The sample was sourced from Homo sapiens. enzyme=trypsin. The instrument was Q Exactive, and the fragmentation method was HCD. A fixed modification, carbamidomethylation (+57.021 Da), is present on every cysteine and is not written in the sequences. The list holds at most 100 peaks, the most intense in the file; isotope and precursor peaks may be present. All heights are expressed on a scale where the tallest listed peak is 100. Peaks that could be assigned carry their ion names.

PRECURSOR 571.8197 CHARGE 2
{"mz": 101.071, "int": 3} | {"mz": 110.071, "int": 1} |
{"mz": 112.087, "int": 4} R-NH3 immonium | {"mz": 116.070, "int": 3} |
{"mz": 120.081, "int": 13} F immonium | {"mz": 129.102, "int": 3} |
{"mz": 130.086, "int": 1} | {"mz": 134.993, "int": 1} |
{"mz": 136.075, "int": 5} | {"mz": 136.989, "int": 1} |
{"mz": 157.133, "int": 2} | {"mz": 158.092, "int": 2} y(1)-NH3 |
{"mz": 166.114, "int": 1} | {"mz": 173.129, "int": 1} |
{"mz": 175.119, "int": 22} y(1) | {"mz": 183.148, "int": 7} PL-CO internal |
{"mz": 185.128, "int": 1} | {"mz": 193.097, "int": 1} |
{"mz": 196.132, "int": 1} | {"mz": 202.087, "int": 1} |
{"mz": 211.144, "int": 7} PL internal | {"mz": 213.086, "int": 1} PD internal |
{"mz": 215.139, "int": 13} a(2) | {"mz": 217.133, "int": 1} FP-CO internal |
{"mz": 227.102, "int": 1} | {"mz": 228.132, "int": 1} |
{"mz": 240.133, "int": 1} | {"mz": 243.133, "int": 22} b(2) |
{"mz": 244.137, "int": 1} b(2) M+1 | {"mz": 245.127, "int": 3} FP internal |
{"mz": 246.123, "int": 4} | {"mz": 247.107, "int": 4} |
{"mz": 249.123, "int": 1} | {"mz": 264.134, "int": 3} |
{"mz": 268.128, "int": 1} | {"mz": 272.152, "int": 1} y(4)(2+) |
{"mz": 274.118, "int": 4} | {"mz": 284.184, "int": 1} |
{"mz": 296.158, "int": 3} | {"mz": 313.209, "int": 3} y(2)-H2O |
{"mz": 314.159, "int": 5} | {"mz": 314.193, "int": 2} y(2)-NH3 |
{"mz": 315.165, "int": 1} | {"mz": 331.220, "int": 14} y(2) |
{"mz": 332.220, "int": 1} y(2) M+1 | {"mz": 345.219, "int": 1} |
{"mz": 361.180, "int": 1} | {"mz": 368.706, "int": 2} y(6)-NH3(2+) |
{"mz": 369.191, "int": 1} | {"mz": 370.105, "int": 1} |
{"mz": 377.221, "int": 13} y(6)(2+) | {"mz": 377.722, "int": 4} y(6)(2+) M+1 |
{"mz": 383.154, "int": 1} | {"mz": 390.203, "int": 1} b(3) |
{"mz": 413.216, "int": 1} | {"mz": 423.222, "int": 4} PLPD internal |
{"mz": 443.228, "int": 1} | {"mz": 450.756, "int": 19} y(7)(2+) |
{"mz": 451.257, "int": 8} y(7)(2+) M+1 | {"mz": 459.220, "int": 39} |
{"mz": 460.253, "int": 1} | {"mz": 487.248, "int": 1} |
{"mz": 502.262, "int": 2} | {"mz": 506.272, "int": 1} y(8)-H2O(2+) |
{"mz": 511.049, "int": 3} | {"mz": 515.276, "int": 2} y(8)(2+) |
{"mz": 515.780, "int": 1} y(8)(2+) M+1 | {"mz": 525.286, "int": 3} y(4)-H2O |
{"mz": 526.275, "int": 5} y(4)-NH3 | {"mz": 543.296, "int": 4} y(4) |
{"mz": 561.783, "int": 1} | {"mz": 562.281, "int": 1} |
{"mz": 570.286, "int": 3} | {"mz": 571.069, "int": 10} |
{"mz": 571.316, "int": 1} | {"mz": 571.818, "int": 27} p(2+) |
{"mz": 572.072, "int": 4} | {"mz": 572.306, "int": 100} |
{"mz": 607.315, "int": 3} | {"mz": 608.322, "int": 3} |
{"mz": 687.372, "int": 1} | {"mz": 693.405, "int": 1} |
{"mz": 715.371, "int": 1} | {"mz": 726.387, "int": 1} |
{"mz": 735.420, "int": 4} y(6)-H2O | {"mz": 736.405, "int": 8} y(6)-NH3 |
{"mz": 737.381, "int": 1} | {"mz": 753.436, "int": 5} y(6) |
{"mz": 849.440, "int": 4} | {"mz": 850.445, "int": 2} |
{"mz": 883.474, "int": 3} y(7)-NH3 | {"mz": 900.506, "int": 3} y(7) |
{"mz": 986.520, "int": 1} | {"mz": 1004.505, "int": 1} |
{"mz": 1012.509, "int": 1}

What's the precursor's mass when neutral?
The calculation (m/z − 1.00728) × 2 returns 1141.625 Da.

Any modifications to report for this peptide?
No, nothing to report.

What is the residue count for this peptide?
9 amino acid residues.

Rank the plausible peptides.
IEFPLPDRR
Probability correct: 99%

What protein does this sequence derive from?
26S proteasome regulatory subunit 6B (PSMC4, P43686), residues 331 to 339.

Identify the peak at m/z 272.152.
The m/z 272.152 peak is y(4)(2+), meaning the last 4 residues (PDRR), charge 2+.

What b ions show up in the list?
b2 and b3.

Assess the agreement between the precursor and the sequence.
The theoretical m/z is 571.8195, which gives an error of +0.4 ppm.